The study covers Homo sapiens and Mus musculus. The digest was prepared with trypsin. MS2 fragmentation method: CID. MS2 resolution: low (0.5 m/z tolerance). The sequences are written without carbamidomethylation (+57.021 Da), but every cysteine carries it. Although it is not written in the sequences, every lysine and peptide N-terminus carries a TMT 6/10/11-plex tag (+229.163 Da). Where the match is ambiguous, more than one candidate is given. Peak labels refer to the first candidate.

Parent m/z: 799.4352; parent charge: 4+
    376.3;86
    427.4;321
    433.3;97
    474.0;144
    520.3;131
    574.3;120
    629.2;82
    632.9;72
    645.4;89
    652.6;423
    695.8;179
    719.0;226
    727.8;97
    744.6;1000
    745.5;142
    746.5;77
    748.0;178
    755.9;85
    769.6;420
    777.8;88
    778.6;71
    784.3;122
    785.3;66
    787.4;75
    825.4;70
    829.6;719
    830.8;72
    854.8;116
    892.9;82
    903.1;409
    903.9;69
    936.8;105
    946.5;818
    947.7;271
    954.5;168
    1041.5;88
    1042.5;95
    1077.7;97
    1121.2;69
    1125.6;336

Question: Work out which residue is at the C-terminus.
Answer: Residue: lysine (K).

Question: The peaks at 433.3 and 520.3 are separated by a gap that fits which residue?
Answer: The interval measures 87.0 and matches serine (S), residue mass 87.0.

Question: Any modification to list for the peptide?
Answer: No.

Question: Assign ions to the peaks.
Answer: 744.6 = b12^2+, 946.5 = y7, 829.6 = b14^2+, 652.6 = y8^2+, 769.6 = y10^2+, 903.1 = b15^2+, 1125.6 = b17^2+, 947.7 = y7 isotope, 719.0 = y16^3+, 748.0 = y17^3+, 954.5 = b7, 474.0 = y7^2+, 520.3 = y3, 854.8 = y12^2+, 433.3 = y2, 1077.7 = y16^2+, 1041.5 = b8, 376.3 = y1, 825.4 = b6, 1121.2 = y17^2+

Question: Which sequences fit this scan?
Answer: GNLDPVESPEGYVAFSKPTEVSGK
Estimated confidence: secure, 99%

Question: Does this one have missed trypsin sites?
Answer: There are none.

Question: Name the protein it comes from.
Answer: Transferrin receptor protein 1 (Tfrc, Q62351, Mus musculus), residues 210 to 233.

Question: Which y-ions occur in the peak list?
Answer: y1, y2, y3, y7, y8, y10, y12, y16 and y17.

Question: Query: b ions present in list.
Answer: b6, b7, b8, b12, b14, b15 and b17.